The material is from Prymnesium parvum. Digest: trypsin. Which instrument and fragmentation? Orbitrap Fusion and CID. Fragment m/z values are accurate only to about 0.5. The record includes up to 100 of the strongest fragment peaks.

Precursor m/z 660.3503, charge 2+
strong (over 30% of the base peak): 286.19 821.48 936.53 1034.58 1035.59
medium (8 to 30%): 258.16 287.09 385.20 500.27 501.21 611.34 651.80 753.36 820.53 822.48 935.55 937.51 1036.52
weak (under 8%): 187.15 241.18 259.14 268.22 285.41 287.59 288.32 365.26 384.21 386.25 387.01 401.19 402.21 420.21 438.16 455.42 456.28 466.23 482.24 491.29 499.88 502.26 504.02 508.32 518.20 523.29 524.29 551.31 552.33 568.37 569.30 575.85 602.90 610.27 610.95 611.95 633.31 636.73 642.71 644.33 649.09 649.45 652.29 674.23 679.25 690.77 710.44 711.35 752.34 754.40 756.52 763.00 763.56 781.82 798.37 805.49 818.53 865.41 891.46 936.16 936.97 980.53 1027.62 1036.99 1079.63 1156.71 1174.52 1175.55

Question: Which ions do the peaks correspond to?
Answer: 258.16 -> a2; 268.22 -> b2-H2O; 286.19 -> b2; 365.26 -> y3; 385.20 -> b3; 466.23 -> y4; 500.27 -> b4; 523.29 -> y5; 610.27 -> y6; 710.44 -> b6; 820.53 -> y8; 935.55 -> y9; 1034.58 -> y10

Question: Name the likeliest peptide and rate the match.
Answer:
1. VWVDPLSGTAFK - 0.99

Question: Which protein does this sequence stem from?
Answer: Uncharacterized protein (AB1Y20_011128, A0AB34IKY5), residues 451 to 462.